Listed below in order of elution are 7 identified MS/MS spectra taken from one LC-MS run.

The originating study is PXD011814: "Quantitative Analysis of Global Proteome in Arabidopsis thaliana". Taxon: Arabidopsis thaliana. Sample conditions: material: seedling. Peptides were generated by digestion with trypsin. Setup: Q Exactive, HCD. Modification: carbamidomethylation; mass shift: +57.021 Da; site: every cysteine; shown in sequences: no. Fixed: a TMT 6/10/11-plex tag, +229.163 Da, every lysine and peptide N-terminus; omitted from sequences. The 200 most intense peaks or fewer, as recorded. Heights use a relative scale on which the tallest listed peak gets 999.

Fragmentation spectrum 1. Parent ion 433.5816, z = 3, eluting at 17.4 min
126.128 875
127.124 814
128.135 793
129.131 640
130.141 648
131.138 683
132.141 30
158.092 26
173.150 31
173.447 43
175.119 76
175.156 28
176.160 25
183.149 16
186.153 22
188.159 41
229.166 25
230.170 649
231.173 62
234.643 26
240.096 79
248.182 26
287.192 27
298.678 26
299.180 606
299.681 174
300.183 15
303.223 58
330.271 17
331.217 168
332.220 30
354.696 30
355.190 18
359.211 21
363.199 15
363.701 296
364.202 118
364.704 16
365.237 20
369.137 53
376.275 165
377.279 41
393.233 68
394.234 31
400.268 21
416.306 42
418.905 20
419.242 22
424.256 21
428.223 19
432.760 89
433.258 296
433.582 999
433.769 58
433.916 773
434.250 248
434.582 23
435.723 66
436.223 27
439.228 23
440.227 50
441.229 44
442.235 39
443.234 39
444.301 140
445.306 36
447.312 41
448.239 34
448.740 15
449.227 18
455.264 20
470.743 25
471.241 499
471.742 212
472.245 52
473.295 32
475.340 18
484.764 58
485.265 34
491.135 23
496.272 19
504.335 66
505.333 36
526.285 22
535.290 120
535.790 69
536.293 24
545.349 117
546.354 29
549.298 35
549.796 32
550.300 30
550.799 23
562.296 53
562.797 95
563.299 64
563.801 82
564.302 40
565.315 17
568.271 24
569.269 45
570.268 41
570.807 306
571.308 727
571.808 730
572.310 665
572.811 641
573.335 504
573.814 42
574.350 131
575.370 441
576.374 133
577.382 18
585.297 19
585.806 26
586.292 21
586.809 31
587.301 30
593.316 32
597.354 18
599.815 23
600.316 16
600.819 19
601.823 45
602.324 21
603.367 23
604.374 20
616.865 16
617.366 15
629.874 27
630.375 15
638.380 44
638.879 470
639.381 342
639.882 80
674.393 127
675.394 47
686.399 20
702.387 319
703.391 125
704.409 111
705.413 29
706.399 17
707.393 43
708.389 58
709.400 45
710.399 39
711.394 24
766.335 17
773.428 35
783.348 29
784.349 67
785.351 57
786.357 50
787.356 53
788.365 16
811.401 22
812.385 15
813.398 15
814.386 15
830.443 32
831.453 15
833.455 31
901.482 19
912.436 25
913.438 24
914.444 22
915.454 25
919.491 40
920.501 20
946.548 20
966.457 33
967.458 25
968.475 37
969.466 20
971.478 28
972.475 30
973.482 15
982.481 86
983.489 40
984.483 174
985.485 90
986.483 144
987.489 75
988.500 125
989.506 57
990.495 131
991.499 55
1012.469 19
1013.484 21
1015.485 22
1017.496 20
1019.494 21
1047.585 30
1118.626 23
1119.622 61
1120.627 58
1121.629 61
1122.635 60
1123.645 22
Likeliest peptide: TLEEAGAK, carrying a sodium ion in place of a proton (+21.982 Da) at an undetermined site - highly likely
Interpreted peaks: 433.582 -> prec+++; 126.128 -> reporter; 127.124 -> reporter; 128.135 -> reporter; 433.916 -> prec+++ M+1; 131.138 -> reporter; 230.170 -> whole tag; 130.141 -> reporter; 129.131 -> reporter; 575.370 -> y4+; 363.701 -> y5++; 434.250 -> prec+++ M+2; 331.217 -> b1+; 376.275 -> y1+; 444.301 -> b2+; 576.374 -> y4+ M+1; 364.202 -> y5++ M+1; 545.349 -> a3+; 504.335 -> y3+; 231.173 -> whole tag M+1; 484.764 -> y7++; 708.389 -> y5-H2O+; 303.223 -> a1+; 416.306 -> a2+; 377.279 -> y1+ M+1; 447.312 -> y2+; 445.306 -> b2+ M+1; 485.265 -> y7++ M+1; 354.696 -> y5-H2O++; 132.141 -> reporter M+1; 332.220 -> b1+ M+1; 546.354 -> a3+ M+1; 434.582 -> prec+++ M+3; 428.223 -> y6++; 577.382 -> y4+ M+2; 355.190 -> y5-NH3++; 364.704 -> y5++ M+2

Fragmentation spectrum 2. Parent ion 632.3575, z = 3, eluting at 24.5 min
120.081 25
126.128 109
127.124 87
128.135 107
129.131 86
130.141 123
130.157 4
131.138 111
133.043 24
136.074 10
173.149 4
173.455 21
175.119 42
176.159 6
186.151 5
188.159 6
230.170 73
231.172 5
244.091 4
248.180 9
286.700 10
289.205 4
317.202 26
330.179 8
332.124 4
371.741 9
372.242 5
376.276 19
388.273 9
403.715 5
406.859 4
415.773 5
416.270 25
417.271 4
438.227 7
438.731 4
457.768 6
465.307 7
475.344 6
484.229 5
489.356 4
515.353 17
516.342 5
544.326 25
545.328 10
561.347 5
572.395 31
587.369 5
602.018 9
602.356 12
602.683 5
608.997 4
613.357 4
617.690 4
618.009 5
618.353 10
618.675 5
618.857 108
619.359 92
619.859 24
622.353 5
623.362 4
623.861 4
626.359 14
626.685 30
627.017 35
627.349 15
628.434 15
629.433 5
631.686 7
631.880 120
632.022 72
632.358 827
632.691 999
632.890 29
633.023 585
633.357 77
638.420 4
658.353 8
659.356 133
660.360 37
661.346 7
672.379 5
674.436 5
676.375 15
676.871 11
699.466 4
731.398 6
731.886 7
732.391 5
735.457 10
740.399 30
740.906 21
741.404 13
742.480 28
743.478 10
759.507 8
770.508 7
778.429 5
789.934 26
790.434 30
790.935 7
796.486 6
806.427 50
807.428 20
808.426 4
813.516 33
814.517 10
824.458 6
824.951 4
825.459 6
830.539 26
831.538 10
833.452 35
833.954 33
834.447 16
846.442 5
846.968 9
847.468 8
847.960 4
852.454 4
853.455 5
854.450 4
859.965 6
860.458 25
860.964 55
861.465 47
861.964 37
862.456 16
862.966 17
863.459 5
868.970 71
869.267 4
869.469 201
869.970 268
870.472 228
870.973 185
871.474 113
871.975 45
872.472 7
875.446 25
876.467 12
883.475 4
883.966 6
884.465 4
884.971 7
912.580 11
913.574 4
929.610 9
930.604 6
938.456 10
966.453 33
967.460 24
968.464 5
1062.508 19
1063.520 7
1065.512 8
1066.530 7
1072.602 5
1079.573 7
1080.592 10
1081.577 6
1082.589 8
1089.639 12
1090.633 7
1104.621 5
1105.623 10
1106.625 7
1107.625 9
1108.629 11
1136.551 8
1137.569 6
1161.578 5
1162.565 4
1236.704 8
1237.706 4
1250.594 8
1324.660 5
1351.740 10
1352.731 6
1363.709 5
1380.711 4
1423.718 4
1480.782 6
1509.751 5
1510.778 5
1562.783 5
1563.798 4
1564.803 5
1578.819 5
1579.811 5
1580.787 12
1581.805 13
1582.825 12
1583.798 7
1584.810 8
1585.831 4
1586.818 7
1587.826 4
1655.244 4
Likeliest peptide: SVQDFCVANLKR - almost certain
Precursor error: +0.3 ppm
Order not shown by the fragments: L10-K11
Interpreted peaks: 632.691 -> prec+++ M+1; 632.358 -> prec+++; 633.023 -> prec+++ M+2; 659.356 -> b4+; 130.141 -> reporter; 131.138 -> reporter; 126.128 -> reporter; 618.857 -> y8++; 128.135 -> reporter; 619.359 -> y8++ M+1; 127.124 -> reporter; 129.131 -> reporter; 633.357 -> prec+++ M+3; 230.170 -> whole tag; 806.427 -> b5+; 175.119 -> y1+; 660.360 -> b4+ M+1; 627.017 -> prec-NH3+++ M+1; 813.516 -> y5-NH3+; 966.453 -> b6+; 626.685 -> prec-NH3+++; 740.399 -> y10++; 790.434 -> y11++ M+1; 742.480 -> y4-NH3+; 789.934 -> y11++; 317.202 -> b1+; 830.539 -> y5+; 416.270 -> b2+; 120.081 -> immonium F; 544.326 -> b3+; 133.043 -> immonium C(cam); 967.460 -> b6+ M+1; 619.859 -> y8++ M+2; 740.906 -> y10++ M+1; 807.428 -> b5+ M+1; 515.353 -> y2-NH3+; 627.349 -> prec-NH3+++ M+2; 676.375 -> y9++; 628.434 -> y3-NH3+; 626.359 -> prec-H2O+++; 741.404 -> y10++ M+2; 1089.639 -> y7+; 676.871 -> y9++ M+1; 912.580 -> y6-NH3+; 831.538 -> y5+ M+1; 814.517 -> y5-NH3+ M+1; 938.456 -> a6+; 743.478 -> y4-NH3+ M+1; 545.328 -> b3+ M+1; 1351.740 -> y9+; 371.741 -> y4-NH3++; 929.610 -> y6+; 388.273 -> a2+; 759.507 -> y4+; 1236.704 -> y8+; 1136.551 -> b8+; 1250.594 -> b9+; 1065.512 -> b7+; 790.935 -> y11++ M+2; 731.886 -> y10-NH3++; 465.307 -> y6++; 731.398 -> y10-H2O++; 1072.602 -> y7-NH3+; 778.429 -> a5+; 415.773 -> y5++; 968.464 -> b6+ M+2; 231.172 -> whole tag M+1; 372.242 -> y4-NH3++ M+1; 732.391 -> y10-NH3++ M+1; 629.433 -> y3-NH3+ M+1; 1237.706 -> y8+ M+1; 289.205 -> a1+; 244.091 -> internal-QD; 852.454 -> b11-NH3++; 808.426 -> b5+ M+2; 417.271 -> b2+ M+1

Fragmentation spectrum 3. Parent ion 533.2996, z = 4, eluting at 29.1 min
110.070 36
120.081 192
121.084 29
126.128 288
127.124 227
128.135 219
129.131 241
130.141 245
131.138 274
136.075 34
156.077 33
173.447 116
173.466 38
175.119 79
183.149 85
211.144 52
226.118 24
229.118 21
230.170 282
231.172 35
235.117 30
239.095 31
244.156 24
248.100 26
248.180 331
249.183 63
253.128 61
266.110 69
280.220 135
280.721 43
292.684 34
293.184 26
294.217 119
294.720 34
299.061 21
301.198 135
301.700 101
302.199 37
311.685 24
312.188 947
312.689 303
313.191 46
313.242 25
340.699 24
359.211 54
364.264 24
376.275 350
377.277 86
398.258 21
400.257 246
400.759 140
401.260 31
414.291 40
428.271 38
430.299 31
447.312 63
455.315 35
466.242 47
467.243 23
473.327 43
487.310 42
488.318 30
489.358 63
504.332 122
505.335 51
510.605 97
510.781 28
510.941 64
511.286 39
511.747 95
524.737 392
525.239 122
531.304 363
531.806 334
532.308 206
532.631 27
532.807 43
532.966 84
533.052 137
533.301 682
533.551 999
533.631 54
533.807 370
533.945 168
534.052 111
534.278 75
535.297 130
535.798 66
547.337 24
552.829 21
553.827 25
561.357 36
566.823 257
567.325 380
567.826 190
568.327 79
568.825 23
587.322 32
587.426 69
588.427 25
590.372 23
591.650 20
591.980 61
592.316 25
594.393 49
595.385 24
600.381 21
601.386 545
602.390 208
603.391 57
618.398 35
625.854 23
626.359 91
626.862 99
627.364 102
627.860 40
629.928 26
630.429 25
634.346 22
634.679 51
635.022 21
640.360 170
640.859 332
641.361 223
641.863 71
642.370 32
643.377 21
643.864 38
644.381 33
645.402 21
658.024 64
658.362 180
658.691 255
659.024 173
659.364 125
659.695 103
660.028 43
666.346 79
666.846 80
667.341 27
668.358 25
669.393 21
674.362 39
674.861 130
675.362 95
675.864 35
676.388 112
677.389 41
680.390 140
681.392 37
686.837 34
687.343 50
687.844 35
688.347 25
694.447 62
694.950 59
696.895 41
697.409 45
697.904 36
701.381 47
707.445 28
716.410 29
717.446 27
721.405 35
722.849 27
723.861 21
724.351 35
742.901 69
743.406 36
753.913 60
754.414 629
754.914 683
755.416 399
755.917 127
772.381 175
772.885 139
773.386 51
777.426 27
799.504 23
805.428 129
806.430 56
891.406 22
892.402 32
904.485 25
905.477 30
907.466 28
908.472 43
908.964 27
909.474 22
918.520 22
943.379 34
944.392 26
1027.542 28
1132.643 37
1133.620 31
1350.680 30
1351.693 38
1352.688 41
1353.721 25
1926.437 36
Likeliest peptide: KPDFDAFIDPQK + a sodium ion in place of a proton (+21.982 Da) (site open) - highly likely
Organism: Arabidopsis thaliana
Interpreted peaks: 533.551 -> prec++++ M+1; 533.301 -> prec++++; 601.386 -> y3+; 533.807 -> prec++++ M+2; 531.304 -> b5++; 376.275 -> y1+; 531.806 -> b5++ M+1; 126.128 -> reporter; 230.170 -> whole tag; 131.138 -> reporter; 566.823 -> b6++; 400.257 -> b3++; 130.141 -> reporter; 129.131 -> reporter; 127.124 -> reporter; 128.135 -> reporter; 602.390 -> y3+ M+1; 532.308 -> b5++ M+2; 120.081 -> immonium F; 772.381 -> y11++; 640.360 -> b7++; 400.759 -> b3++ M+1; 772.885 -> y11++ M+1; 301.198 -> y3++; 535.297 -> y7++; 504.332 -> y2+; 294.217 -> b1++; 301.700 -> y3++ M+1; 377.277 -> y1+ M+1; 666.846 -> y9++ M+1; 666.346 -> y9++; 587.426 -> b1+; 535.798 -> y7++ M+1; 603.391 -> y3+ M+2; 505.335 -> y2+ M+1; 773.386 -> y11++ M+2; 532.807 -> b5++ M+3; 487.310 -> y2-NH3+; 696.895 -> b8++; 1132.643 -> b6+; 302.199 -> y3++ M+2; 231.172 -> whole tag M+1; 294.720 -> b1++ M+1; 292.684 -> y3-NH3++; 401.260 -> b3++ M+2; 121.084 -> immonium F M+1; 667.341 -> y9++ M+2; 293.184 -> y3-NH3++ M+1; 588.427 -> b1+ M+1; 244.156 -> y2-NH3++; 799.504 -> b3+

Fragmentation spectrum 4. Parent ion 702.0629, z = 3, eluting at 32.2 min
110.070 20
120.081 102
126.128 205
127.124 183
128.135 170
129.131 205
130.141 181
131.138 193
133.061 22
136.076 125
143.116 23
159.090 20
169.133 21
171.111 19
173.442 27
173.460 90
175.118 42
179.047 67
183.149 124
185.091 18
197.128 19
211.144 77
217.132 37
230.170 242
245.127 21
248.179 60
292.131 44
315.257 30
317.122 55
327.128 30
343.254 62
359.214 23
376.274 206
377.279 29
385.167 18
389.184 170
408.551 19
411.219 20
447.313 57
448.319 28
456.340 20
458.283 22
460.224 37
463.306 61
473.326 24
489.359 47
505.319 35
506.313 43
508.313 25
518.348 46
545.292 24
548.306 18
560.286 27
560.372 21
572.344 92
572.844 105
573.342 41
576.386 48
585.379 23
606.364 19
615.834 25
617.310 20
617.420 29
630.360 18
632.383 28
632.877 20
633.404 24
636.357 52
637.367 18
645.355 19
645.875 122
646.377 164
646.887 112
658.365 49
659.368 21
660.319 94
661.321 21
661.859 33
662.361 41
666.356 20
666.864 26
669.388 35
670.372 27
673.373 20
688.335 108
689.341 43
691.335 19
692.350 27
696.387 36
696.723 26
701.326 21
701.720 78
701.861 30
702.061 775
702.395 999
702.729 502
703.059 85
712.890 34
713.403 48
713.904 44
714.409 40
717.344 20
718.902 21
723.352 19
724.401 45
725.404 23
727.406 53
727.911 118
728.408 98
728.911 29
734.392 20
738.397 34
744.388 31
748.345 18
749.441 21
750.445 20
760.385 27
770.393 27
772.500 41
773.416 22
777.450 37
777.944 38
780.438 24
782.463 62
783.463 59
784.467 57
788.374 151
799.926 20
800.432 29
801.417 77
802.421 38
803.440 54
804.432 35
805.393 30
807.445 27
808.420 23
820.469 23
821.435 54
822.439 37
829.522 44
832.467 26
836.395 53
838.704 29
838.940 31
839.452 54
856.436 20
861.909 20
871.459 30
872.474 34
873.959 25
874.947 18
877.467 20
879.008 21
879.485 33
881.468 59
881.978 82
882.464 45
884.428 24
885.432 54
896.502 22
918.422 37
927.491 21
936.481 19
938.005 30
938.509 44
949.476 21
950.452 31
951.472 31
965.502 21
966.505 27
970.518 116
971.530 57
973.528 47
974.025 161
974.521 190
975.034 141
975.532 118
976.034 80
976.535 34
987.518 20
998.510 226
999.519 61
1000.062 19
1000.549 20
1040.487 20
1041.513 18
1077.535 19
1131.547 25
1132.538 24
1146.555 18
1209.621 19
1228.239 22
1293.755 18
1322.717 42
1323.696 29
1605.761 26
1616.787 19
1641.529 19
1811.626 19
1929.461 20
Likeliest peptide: IYYLPLSEEQVAAK and a sodium ion in place of a proton (+21.982 Da), position not fixed by the fragments - highly likely
Interpreted peaks: 702.395 -> prec+++ M+1; 702.061 -> prec+++; 702.729 -> prec+++ M+2; 230.170 -> whole tag; 376.274 -> y1+; 129.131 -> reporter; 126.128 -> reporter; 131.138 -> reporter; 127.124 -> reporter; 130.141 -> reporter; 128.135 -> reporter; 136.076 -> immonium Y; 703.059 -> prec+++ M+3; 782.463 -> b4+; 343.254 -> b1+; 881.468 -> y13++; 783.463 -> b4+ M+1; 447.313 -> y2+; 784.467 -> b4+ M+2; 518.348 -> y3+; 506.313 -> b2+; 1322.717 -> y10+; 662.361 -> y10++ M+1; 696.387 -> prec-NH3+++; 669.388 -> b3+; 872.474 -> y13-H2O++; 661.859 -> y10++; 879.485 -> y6-NH3+; 315.257 -> a1+; 377.279 -> y1+ M+1; 800.432 -> y12++ M+1; 617.420 -> y4+; 448.319 -> y2+ M+1; 696.723 -> prec-NH3+++ M+1; 896.502 -> y6+; 799.926 -> y12++

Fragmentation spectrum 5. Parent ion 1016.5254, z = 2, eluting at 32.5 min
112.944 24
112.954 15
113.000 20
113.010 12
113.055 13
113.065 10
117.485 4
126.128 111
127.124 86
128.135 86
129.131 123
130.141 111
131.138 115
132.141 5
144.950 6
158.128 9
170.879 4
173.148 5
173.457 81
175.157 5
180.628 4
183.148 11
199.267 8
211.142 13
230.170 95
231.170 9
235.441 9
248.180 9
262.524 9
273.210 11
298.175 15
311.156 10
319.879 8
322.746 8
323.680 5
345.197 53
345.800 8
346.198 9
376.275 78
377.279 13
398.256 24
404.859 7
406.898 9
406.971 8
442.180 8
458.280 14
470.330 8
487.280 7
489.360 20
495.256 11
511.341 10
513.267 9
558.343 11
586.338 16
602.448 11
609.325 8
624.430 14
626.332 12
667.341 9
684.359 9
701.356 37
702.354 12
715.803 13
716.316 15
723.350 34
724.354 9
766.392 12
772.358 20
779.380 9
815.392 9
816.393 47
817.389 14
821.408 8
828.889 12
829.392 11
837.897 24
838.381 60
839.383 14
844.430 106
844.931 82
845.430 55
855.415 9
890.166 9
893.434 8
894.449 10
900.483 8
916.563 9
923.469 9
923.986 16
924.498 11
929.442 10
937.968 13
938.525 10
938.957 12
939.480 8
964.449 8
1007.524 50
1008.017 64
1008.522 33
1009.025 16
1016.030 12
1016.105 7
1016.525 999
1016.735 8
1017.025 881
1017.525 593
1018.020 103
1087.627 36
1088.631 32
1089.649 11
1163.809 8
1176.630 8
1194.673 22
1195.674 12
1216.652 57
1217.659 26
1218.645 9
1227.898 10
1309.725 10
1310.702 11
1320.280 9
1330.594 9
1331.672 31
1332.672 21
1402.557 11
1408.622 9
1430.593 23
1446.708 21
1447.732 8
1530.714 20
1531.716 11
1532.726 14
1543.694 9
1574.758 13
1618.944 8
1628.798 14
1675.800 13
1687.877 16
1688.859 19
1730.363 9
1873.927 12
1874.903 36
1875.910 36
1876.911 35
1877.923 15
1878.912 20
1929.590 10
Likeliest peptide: DLQDDFMGGAEIIK and a sodium ion in place of a proton (+21.982 Da), position not fixed by the fragments - highly likely
Organism: Arabidopsis thaliana
Interpreted peaks: 1016.525 -> prec++; 1017.025 -> prec++ M+1; 1017.525 -> prec++ M+2; 129.131 -> reporter; 131.138 -> reporter; 130.141 -> reporter; 126.128 -> reporter; 844.430 -> y13++; 1018.020 -> prec++ M+3; 230.170 -> whole tag; 128.135 -> reporter; 127.124 -> reporter; 844.931 -> y13++ M+1; 376.275 -> y1+; 1008.017 -> prec-H2O++ M+1; 838.381 -> b5+; 845.430 -> y13++ M+2; 345.197 -> b1+; 1007.524 -> prec-H2O++; 701.356 -> b4+; 1008.522 -> prec-H2O++ M+2; 1331.672 -> y10+; 1430.593 -> b11+; 1194.673 -> y9+; 1332.672 -> y10+ M+1; 1446.708 -> y11+; 489.360 -> y2+; 1009.025 -> prec-H2O++ M+3; 586.338 -> b3+; 839.383 -> b5+ M+1; 458.280 -> b2+; 1574.758 -> y12+; 377.279 -> y1+ M+1; 1195.674 -> y9+ M+1; 702.354 -> b4+ M+1; 558.343 -> a3+; 602.448 -> y3+; 779.380 -> y12-NH3++; 916.563 -> y7+; 1543.694 -> b12+; 346.198 -> b1+ M+1; 132.141 -> reporter M+1

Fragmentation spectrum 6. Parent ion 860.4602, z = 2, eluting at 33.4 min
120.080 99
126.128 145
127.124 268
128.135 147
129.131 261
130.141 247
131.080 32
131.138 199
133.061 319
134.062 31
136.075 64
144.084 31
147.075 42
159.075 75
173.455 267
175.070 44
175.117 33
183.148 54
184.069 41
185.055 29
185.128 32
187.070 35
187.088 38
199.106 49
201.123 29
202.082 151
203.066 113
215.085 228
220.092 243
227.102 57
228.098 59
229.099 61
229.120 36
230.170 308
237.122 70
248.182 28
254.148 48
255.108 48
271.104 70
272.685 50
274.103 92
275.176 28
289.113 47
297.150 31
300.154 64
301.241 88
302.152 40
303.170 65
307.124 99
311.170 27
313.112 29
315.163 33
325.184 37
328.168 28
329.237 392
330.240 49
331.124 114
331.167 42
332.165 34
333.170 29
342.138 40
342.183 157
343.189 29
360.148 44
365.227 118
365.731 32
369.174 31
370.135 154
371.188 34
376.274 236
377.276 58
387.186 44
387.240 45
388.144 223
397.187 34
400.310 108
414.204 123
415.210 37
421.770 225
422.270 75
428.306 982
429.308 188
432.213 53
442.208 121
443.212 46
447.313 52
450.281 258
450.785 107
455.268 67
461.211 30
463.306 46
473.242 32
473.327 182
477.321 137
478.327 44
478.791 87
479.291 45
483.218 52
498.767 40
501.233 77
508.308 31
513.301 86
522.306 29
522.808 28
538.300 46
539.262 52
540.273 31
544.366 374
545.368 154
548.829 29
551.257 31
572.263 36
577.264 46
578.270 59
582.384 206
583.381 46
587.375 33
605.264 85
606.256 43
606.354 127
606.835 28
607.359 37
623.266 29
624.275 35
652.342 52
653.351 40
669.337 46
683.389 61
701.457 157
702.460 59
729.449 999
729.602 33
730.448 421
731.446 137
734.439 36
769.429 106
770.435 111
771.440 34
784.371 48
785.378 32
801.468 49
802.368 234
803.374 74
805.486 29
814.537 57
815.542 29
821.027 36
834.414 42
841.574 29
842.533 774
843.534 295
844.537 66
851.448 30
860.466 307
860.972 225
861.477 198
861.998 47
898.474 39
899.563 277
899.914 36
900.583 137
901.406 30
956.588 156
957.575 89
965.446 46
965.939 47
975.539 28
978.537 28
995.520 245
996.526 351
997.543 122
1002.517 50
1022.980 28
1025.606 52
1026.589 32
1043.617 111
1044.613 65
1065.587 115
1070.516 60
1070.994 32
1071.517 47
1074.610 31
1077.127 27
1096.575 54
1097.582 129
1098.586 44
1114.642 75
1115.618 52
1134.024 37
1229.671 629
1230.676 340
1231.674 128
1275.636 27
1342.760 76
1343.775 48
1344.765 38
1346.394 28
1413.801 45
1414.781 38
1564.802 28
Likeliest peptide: VVPGFLGGSADLASSN - almost certain
Precursor error: +1.0 ppm
Order not shown by the fragments: P3-G4
Interpreted peaks: 729.449 -> b5+; 428.306 -> b2+; 842.533 -> b6+; 1229.671 -> b11+; 730.448 -> b5+ M+1; 329.237 -> b1+; 1230.676 -> b11+ M+1; 133.061 -> y1+; 230.170 -> whole tag; 843.534 -> b6+ M+1; 899.563 -> b7+; 127.124 -> reporter; 129.131 -> reporter; 130.141 -> reporter; 220.092 -> y2+; 582.384 -> b4+; 131.138 -> reporter; 429.308 -> b2+ M+1; 701.457 -> a5+; 956.588 -> b8+; 202.082 -> y2-H2O+; 128.135 -> reporter; 126.128 -> reporter; 731.446 -> b5+ M+2; 1231.674 -> b11+ M+2; 331.124 -> internal-GSAD; 203.066 -> y2-NH3+; 1043.617 -> b9+; 400.310 -> a2+; 120.080 -> immonium F; 307.124 -> y3+; 274.103 -> internal-SAD; 301.241 -> a1+; 1342.760 -> b12+; 1114.642 -> b10+; 159.075 -> internal-SA; 844.537 -> b6+ M+2; 1044.613 -> b9+ M+1; 300.154 -> internal-ADL; 702.460 -> a5+ M+1; 814.537 -> a6+; 1025.606 -> b9-H2O+; 330.240 -> b1+ M+1; 254.148 -> internal-VPG; 289.113 -> y3-H2O+; 1413.801 -> b13+; 387.186 -> internal-SADL; 175.070 -> internal-SS; 360.148 -> y4-H2O+; 147.075 -> internal-SS-CO; 302.152 -> internal-PGF; 229.120 -> internal-DL; 187.070 -> internal-AD; 315.163 -> internal-LGGS; 131.080 -> internal-SA-CO; 473.242 -> y5-H2O+; 185.128 -> internal-LA; 134.062 -> y1+ M+1; 851.448 -> prec-H2O++; 815.542 -> a6+ M+1; 201.123 -> internal-DL-CO

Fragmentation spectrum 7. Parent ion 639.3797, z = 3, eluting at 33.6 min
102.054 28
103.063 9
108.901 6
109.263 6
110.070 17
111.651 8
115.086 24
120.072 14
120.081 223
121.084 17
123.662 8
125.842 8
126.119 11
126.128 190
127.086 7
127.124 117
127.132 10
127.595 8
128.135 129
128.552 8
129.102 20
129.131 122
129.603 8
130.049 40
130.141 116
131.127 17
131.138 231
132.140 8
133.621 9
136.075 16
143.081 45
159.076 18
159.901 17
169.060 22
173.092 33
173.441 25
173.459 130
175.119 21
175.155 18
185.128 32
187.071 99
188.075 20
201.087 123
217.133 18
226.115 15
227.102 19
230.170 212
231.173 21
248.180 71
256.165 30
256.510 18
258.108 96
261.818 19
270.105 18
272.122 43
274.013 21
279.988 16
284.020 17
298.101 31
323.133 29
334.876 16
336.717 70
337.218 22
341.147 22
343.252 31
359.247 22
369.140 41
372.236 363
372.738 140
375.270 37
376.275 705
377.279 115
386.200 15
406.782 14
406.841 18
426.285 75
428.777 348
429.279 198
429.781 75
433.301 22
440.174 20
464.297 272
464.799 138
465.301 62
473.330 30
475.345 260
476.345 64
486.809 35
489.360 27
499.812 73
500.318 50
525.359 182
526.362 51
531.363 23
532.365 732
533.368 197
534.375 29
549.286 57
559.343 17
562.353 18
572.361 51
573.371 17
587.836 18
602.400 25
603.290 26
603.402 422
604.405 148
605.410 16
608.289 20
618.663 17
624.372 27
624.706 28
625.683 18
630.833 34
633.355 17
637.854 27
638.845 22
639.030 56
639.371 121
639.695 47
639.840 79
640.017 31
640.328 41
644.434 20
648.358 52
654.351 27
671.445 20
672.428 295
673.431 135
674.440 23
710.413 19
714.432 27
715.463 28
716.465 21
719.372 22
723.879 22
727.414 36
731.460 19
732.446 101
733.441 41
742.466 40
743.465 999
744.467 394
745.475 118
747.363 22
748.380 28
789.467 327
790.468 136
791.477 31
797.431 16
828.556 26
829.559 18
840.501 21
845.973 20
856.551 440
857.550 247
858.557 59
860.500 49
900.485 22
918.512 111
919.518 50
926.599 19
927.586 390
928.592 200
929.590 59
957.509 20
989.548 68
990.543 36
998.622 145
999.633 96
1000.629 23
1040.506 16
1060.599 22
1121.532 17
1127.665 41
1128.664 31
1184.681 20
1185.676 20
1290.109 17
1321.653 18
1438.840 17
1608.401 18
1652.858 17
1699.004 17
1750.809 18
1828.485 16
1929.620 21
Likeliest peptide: PVVFALAAEGEAGVK - almost certain
Precursor error: -0.6 ppm
Order not shown by the fragments: P1-V3
Interpreted peaks: 743.465 -> b5+; 532.365 -> y3+; 376.275 -> y1+; 856.551 -> b6+; 603.402 -> y4+; 744.467 -> b5+ M+1; 927.586 -> b7+; 789.467 -> y6+; 672.428 -> b4+; 475.345 -> y2+; 857.550 -> b6+ M+1; 131.138 -> reporter; 120.081 -> immonium F; 230.170 -> whole tag; 928.592 -> b7+ M+1; 533.368 -> y3+ M+1; 126.128 -> reporter; 525.359 -> b3+; 604.405 -> y4+ M+1; 998.622 -> b8+; 790.468 -> y6+ M+1; 673.431 -> b4+ M+1; 128.135 -> reporter; 201.087 -> internal-AE; 129.131 -> reporter; 745.475 -> b5+ M+2; 127.124 -> reporter; 130.141 -> reporter; 377.279 -> y1+ M+1; 918.512 -> y7+; 732.446 -> y5+; 187.071 -> internal-EG; 999.633 -> b8+ M+1; 258.108 -> internal-AEG; 989.548 -> y8+; 476.345 -> y2+ M+1; 858.557 -> b6+ M+2; 929.590 -> b7+ M+2; 526.362 -> b3+ M+1; 919.518 -> y7+ M+1; 143.081 -> internal-AA; 272.122 -> internal-AAE; 1127.665 -> b9+; 990.543 -> y8+ M+1; 173.092 -> internal-AE-CO; 185.128 -> internal-AL; 1128.664 -> b9+ M+1; 791.477 -> y6+ M+2; 256.165 -> internal-ALA; 534.375 -> y3+ M+2; 102.054 -> immonium E; 714.432 -> y5-H2O+; 828.556 -> a6+; 115.086 -> internal-AA-CO; 1000.629 -> b8+ M+2; 674.440 -> b4+ M+2; 359.247 -> y1-NH3+; 169.060 -> internal-EG-H2O; 231.173 -> whole tag M+1; 1185.676 -> b10+ M+1; 644.434 -> a4+; 188.075 -> internal-EG M+1; 1184.681 -> b10+; 829.559 -> a6+ M+1; 159.076 -> internal-EG-CO; 121.084 -> immonium F M+1; 605.410 -> y4+ M+2; 126.119 -> reporter; 127.132 -> reporter; 132.140 -> reporter M+1